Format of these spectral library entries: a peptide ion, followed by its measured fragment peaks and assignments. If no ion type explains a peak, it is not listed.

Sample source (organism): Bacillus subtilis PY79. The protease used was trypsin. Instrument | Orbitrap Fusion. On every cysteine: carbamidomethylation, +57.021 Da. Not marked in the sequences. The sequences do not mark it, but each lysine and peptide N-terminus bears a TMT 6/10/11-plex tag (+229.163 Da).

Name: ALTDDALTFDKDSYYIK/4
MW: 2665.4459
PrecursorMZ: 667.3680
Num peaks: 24
120.081 22 F immonium
136.076 35 Y immonium
230.170 63 cleaved tag
273.213 7 a1
301.208 9 b1
376.277 72 y1
414.292 13 b2
473.293 6 int(DK)
489.361 36 y2
515.341 7 b3
630.368 21 b4
652.425 30 y3
745.397 100 b5
788.437 12 a6
815.489 6 y4
816.433 76 b6
902.521 7 y5
929.517 14 b7
1012.554 9 b8-H2O
1374.807 22 y7
1636.903 28 y9
1737.951 36 y10
1764.950 11 b12
1833.969 10 b13-H2O
How sure: confident

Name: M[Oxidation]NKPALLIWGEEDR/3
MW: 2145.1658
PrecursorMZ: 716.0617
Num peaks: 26
175.119 50 y1
230.171 93 cleaved tag
290.147 25 y2
419.189 12 y3
605.254 22 y5
774.307 10 y6-NH3
784.511 28 b3-CH4SO
791.334 48 y6
881.563 7 b4-CH4SO
904.417 32 y7
952.598 54 b5-CH4SO
1016.598 14 b5
1017.501 31 y8
1065.683 97 b6-CH4SO
1101.688 7 a6
1129.684 20 b6
1130.584 15 y9
1178.767 100 b7-CH4SO
1201.624 12 y10
1242.770 23 b7
1291.849 44 b8-CH4SO
1298.675 67 y11
1355.854 8 b8
1655.937 10 y12
1663.993 7 b11-CH4SO
1769.978 20 y13
How sure: confident

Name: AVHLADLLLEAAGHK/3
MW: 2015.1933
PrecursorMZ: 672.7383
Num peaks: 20
110.071 12 H immonium
230.171 33 cleaved tag
285.682 3 y3++
301.208 3 b1
376.277 26 y1
400.277 7 b2
509.340 3 a3
513.336 11 y2
537.336 22 b3
570.358 10 y3
641.395 10 y4
650.422 10 b4
712.432 9 y5
721.456 7 b5
836.485 100 b6
841.476 7 y6
921.574 13 a7
949.570 32 b7
954.559 6 y7
1062.655 10 b8
How sure: confident

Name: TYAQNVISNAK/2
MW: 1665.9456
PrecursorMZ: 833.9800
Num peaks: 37
200.103 4 int(AQ)
230.171 100 cleaved tag
243.109 5 int(QN)
303.223 22 a1
314.147 4 int(AQN)
331.219 44 b1
342.178 3 int(QNV)
376.276 35 y1
447.314 26 y2
466.287 17 a2
476.271 6 b2-H2O
494.282 47 b2
537.324 13 a3
561.357 16 y3
565.320 39 b3
648.389 55 y4
665.383 12 a4
693.378 43 b4
761.473 34 y5
779.426 14 a5
790.396 5 b5-NH3
807.421 89 b5
825.468 6 prec-NH3++
860.541 14 y6
878.495 19 a6
906.489 55 b6
957.557 4 y7-NH3
974.581 18 y7
1019.573 24 b7
1085.617 4 y8-NH3
1102.641 8 y8
1106.607 7 b8
1173.681 8 y9
1220.646 9 b9
1291.685 4 b10
1336.747 5 y10
1666.955 64 prec
How sure: confident

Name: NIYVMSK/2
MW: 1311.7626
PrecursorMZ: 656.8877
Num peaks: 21
136.076 4 Y immonium
230.171 73 cleaved tag
316.219 11 a1
344.214 55 b1
376.277 22 y1
429.304 25 a2
457.299 38 b2
463.310 24 y2
592.368 9 a3
594.350 35 y3
603.336 3 b3-NH3
620.363 52 b3
648.376 5 prec-NH3++
691.436 7 a4
693.419 25 y4
719.432 33 b4
850.472 15 b5
856.483 34 y5
937.505 7 b6
969.567 14 y6
1312.775 100 prec
How sure: confident